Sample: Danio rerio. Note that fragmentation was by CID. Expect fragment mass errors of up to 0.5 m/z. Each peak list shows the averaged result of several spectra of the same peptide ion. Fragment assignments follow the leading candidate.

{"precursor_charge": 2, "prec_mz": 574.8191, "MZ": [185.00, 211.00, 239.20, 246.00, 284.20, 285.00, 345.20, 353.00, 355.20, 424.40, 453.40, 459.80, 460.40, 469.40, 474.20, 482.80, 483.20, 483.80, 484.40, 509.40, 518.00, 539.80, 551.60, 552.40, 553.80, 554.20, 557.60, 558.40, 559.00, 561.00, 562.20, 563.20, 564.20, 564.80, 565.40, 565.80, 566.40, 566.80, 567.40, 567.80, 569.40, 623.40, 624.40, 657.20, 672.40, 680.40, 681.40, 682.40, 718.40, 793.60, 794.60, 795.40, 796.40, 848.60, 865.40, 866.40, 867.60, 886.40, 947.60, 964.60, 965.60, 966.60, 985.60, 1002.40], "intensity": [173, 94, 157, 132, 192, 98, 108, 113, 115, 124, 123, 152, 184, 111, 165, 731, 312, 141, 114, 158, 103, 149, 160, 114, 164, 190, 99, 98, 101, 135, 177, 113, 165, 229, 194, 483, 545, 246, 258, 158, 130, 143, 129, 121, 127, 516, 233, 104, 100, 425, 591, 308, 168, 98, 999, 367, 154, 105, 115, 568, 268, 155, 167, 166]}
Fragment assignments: 865.40: y8 | 482.80: y9^2+ | 794.60: y7 | 964.60: y9 | 680.40: y6 | 565.80: parent-H2O^2+ | 866.40: y8 isotope | 795.40: y7 isotope | 965.60: y9 isotope | 681.40: y6 isotope | 284.20: b3 | 460.40: y4 | 185.00: b2 | 985.60: b10-NH3 | 1002.40: b10 | 623.40: y5 | 246.00: y2 | 672.40: b7-NH3 | 355.20: b4 | 469.40: b5 | 345.20: y3 | 886.40: b9-NH3
Possible identities:
1. ALVANGYDVVK (99%)
Mods: none; Elemental formula: C52H85N13O16; Monoisotopic mass: 1147.6237 Da; Residues whose order the peaks leave open: A1-L2